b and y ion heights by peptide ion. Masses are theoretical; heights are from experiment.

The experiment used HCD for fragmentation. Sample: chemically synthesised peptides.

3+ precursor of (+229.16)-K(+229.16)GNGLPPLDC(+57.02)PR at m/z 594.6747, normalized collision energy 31
175.119 17 y1
272.172 6 y2
294.218 2 b1²⁺
322.728 2 b2²⁺
379.187 7 y6²⁺
379.750 7 b3²⁺
408.261 32 b4²⁺
427.713 43 y7²⁺
432.202 50 y3
464.803 100 b5²⁺
513.329 11 b6²⁺
547.229 2 y4
618.397 6 b8²⁺
660.313 3 y5
675.911 55 b9²⁺
755.926 10 b10²⁺
757.366 24 y6
804.453 7 b11²⁺
815.514 6 b4
854.419 72 y7
928.598 30 b5
967.503 3 y8
1024.524 3 y9
1195.589 4 y11

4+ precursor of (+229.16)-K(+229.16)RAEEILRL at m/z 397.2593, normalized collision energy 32
132.102 8 y1
248.515 17 b2³⁺
288.203 46 y2
294.218 9 b1²⁺
315.208 30 b4³⁺
358.222 65 b5³⁺
395.917 35 b6³⁺
401.287 100 y3
433.611 28 b7³⁺
472.308 11 b4²⁺
536.829 28 b5²⁺
593.371 20 b6²⁺
643.414 18 y5
649.913 5 b7²⁺
772.456 6 y6
843.493 4 y7

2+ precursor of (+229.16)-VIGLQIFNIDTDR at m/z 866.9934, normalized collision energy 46
175.119 100 y1
290.146 8 y2
329.239 82 b1
391.194 58 y3
442.323 27 b2
499.344 57 b3
506.221 6 y4
612.428 35 b4
619.305 4 y5
733.348 3 y6
740.487 41 b5
853.571 7 b6
880.416 4 y7
993.500 2 y8
1000.639 1 b7
1121.559 1 y9
1291.664 2 y11
1404.748 2 y12